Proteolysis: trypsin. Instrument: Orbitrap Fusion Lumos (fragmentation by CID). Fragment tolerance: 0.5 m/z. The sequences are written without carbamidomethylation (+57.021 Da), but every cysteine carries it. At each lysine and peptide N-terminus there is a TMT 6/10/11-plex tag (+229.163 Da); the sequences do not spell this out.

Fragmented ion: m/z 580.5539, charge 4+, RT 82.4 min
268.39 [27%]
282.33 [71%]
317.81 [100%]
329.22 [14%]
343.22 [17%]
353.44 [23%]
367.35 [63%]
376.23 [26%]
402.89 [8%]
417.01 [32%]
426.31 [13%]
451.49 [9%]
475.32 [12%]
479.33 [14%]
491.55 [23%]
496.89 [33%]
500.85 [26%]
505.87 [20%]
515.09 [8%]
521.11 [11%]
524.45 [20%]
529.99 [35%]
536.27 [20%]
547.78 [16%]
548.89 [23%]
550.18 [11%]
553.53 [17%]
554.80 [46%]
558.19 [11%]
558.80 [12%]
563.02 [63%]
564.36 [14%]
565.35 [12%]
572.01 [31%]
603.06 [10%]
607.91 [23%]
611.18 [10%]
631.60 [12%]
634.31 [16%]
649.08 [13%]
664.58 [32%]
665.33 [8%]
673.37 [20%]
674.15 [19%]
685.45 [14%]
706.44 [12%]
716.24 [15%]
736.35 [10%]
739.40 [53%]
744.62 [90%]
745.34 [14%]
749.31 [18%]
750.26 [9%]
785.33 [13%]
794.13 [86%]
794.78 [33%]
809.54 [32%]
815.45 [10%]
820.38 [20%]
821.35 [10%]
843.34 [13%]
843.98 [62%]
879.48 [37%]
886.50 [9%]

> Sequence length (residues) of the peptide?
Number of residues: 19.

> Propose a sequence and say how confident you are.
  VPHAVVCIVGTHADLCGER - confident, 99%

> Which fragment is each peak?
282.33 -> b3++, 317.81 -> b4++ or y5++, 329.22 -> b1, 343.22 -> y3-H2O, 367.35 -> b5++, 417.01 -> b6++, 426.31 -> b2, 496.89 -> b7++ or y13+++, 521.11 -> y4, 529.99 -> y9++, 553.53 -> b8++, 558.19 -> y10++, 603.06 -> b9++, 607.91 -> y11++, 631.60 -> b10++, 634.31 -> y5 or b4, 664.58 -> y12++ or y18+++, 744.62 -> y13++, 749.31 -> y6, 750.26 -> y6 M+1, 794.13 -> y14++, 820.38 -> y7, 821.35 -> y7 M+1, 843.34 -> y15++ or b14++

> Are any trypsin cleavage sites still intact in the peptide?
None.

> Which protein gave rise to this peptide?
Malignant fibrous histiocytoma-amplified sequence 1 (MFHAS1, Q9Y4C4), residues 527 to 545.